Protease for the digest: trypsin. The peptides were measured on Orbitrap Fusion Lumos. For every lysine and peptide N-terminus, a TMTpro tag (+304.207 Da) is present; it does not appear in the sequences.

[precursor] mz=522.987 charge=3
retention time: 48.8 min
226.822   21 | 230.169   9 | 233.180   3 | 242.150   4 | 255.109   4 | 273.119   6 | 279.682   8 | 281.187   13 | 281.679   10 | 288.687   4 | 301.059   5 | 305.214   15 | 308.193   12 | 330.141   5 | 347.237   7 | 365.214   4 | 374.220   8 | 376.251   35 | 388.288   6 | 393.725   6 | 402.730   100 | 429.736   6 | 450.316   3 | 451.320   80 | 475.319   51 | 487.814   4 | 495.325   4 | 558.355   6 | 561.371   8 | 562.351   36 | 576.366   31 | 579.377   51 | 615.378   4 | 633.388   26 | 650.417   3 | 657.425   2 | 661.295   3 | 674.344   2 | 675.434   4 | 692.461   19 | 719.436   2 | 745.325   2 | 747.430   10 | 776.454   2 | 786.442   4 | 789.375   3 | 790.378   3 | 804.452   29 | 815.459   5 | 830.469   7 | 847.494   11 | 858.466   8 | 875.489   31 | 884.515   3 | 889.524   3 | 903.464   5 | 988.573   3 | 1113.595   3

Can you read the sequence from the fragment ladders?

For precursor m/z 522.987 and charge 3+: neutral mass 1565.939 Da.

Beginning at water plus a proton (19.018), read the y ions from the C-terminus:
y1 451.320: +432.302 = K(+304.21)
y2 579.377: +128.057 = Q
y3 692.461: +113.084 = L/I
From the last y ion to the intact peptide (MH+): 874.49 = a gap, left open

We read the b series from the N-terminus, starting from a proton (1.007):
b1 376.251: +375.244 = A with the terminal +304.21
b2 475.319: +99.068 = V
b3 576.366: +101.047 = T
b4 633.388: +57.022 = G
b5 747.430: +114.042 = N
b6 804.452: +57.022 = G
b7 875.489: +71.037 = A
b8 988.573: +113.084 = L/I
Delta mass, final b ion to full peptide (MH+ minus water): 560.36 = a gap, perhaps K(+304.21) + Q

The matching sequence is AVTGNGALQK, which has a calculated mass of 1565.939 Da. Note that the steps do not separate L from I.

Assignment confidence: high, 99%
Fragment annotation: y1 451.320, y2 579.377, b2 475.319, y2-NH3 562.351, b1 376.251, b7 875.489, b3 576.366, b6 804.452, b4 633.388, y3 692.461, cleaved tag 305.214, a7 847.494, b5 747.430, y2-NH3 2+ 281.679, y2-H2O 561.371, b7-NH3 858.466, b3-H2O 558.355, int(TGN) 273.119, int(TGNG) 330.141, int(TGN-H2O) 255.109, int(LQ) 242.150, b6-H2O 786.442, b4-H2O 615.378, y3-NH3 675.434, b8 988.573, a5 719.436, a6 776.454